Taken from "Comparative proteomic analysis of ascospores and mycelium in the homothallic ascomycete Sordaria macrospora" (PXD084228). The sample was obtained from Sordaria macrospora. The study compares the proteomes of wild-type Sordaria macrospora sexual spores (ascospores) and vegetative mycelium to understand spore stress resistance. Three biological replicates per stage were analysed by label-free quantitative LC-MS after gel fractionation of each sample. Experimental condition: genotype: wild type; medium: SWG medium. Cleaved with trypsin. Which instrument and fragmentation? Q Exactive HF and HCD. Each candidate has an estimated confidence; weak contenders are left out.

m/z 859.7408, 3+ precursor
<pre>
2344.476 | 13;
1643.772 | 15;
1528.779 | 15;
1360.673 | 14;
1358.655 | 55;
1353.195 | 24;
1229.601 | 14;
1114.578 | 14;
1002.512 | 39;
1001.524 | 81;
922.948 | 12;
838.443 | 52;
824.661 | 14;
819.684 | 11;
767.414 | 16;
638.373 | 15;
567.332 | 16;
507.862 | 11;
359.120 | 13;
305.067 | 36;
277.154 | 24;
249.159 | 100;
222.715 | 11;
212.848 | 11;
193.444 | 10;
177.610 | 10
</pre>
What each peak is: y5 at 567.33; y6 +A at 638.37; y7 +E at 767.41; y8 +A at 838.44; y9 +Y at 1001.52; y10 +L at 1114.58; y11 +D at 1229.60; y12 +E at 1358.66; y14 +GL at 1528.78; y15 +D at 1643.77; b2 +YI at 277.15; a2 at 249.16; internal END at 359.12
Leading candidate: YIENDVEADGLEDLYAEAHAAIR
ID confidence: strong
Mods: none; Formula: C112H169N29O41; Source protein: Large ribosomal subunit protein uL18 C-terminal eukaryotes domain-containing protein (SMACR_05557, A0A8S8ZYM3); Residues: 64-86; Species: Sordaria macrospora